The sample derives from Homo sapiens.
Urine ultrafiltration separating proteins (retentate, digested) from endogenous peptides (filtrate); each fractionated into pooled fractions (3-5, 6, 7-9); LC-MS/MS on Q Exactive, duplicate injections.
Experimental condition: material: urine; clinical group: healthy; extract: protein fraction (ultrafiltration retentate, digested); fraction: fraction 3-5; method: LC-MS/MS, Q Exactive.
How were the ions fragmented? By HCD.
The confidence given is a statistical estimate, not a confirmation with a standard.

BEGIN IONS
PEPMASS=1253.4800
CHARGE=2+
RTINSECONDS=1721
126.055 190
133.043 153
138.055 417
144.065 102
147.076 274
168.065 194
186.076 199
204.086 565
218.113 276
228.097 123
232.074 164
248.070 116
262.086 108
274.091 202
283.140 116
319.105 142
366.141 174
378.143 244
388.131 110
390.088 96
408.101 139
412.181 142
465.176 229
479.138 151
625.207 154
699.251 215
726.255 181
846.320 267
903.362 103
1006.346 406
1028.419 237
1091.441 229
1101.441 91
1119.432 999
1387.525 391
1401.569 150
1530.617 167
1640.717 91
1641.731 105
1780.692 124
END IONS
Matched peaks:
y1+ +Q: 147.076
y2+ +A: 218.113
y3+ +C[Carbamidomethyl]: 378.143
y4+ +S: 465.176
y5+ +C[Carbamidomethyl]: 625.207
y6+ +T: 726.255
y12+: 1387.525
b6+: 699.251
b7+ +F: 846.320
b8+ +C[Carbamidomethyl]: 1006.346
b9+ +L: 1119.432
b12+ +PGQ: 1401.569
b13+ +E: 1530.617
b15+ +SY: 1780.692
a9+: 1091.441
internal C[Carbamidomethyl]A: 232.074
internal C[Carbamidomethyl]S: 248.070
internal TC[Carbamidomethyl]: 262.086
internal PGQ: 283.140
internal SC[Carbamidomethyl]A: 319.105
internal C[Carbamidomethyl]SC[Carbamidomethyl]-H2O: 390.088
internal C[Carbamidomethyl]SC[Carbamidomethyl]: 408.101
internal PGQE: 412.181
internal C[Carbamidomethyl]SC[Carbamidomethyl]A: 479.138
imm. C(cam): 133.043
ID: TDGC[Carbamidomethyl]QHFC[Carbamidomethyl]LPGQESYTC[Carbamidomethyl]SC[Carbamidomethyl]AQ (99%)
Modified residues: carbamidomethylation on C4, carbamidomethylation on C8, carbamidomethylation on C17 and carbamidomethylation on C19
Molecular formula: C100H148N30O38S4
Precursor error: +0.0 ppm
Intensity explained: 66%
Taxon: Homo sapiens